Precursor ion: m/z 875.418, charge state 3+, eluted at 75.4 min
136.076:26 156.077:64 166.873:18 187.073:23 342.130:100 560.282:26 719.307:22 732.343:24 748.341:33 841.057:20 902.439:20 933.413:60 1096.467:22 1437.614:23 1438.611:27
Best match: EFGELGVLGITAPEDYGGAGMGYLAH
Confidence: 0.90
Mods: none; Formula: C118H174N28O38S; Calculated mass: 2623.2265 Da; Explained intensity: 84%; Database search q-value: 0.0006; Observed mass: 2623.232 Da; Cleavage: one end was not made by the enzyme
Assigned peaks:
342.13  int(PED)
156.08  y1
933.41  y10
748.34  y7
1438.61  y14 13C
560.28  y5
136.08  Y immonium
732.34  b7
1437.61  y14
719.31  y14(2+)
1096.47  y11

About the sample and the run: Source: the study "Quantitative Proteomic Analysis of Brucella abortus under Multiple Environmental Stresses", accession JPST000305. The sample under study is from Brucella abortus. Conditions of this sample: strain: 104-M; material: cells. The peptides result from digestion with trypsin. Recorded on Q Exactive.